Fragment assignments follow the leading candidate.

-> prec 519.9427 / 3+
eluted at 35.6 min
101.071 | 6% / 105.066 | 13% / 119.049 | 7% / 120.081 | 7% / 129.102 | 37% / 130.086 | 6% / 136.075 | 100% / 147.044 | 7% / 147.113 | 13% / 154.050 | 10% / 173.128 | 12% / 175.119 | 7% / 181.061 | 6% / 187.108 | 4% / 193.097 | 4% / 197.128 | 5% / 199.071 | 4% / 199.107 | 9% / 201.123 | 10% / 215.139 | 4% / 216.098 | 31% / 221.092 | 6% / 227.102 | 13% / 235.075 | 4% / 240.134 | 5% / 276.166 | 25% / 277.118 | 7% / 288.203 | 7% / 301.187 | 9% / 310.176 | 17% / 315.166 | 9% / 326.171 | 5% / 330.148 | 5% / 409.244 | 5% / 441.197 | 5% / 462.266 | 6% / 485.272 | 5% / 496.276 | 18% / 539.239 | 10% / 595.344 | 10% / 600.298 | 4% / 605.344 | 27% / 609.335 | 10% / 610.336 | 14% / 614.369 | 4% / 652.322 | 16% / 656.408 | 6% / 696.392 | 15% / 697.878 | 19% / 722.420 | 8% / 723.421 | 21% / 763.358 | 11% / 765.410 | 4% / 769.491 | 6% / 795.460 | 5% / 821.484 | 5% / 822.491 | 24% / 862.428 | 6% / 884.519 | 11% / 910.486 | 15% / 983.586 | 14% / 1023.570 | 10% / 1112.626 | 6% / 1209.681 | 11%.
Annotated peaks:
y1+: 147.113
y2+: 310.176
y3+: 409.244
y4+: 496.276
y5+: 595.344
y6+: 696.392
y7+: 795.460
y8+: 910.486
y9+: 1023.570
y13++: 697.878
b2+: 221.092
b7+: 763.358
b8+: 862.428
y1-H2O+: 129.102
y1-NH3+: 130.086
a2+: 193.097
Imm-Y: 136.075
Leading candidate: YGGEKIDVTVSVYK
Confidence: high
Molecular formula: C71H112N16O23 | Theoretical neutral mass: 1556.8086 Da | Share of listed intensity explained: 40% | Bonds covered: 11 of 13 | Species: Homo sapiens | Order not fixed by the main ion series: G3-K5
Looks chimeric with: SQVLFSVTR/2 at m/z 518.79, with y1+ 175.119, b2+ 216.098, y2+ 276.166, b3+ 315.166, y4+ 462.266, y5+ 609.335, y6+ 722.420, y7+ 821.484

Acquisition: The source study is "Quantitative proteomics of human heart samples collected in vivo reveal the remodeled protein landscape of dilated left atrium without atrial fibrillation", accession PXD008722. The biological source of the sample is Homo sapiens. Conditions of this sample: material: right atrium biopsy; clinical group: mitral valve regurgitation; fraction: 1. Protein cleavage by trypsin. Instrument = Q Exactive; fragmentation = HCD.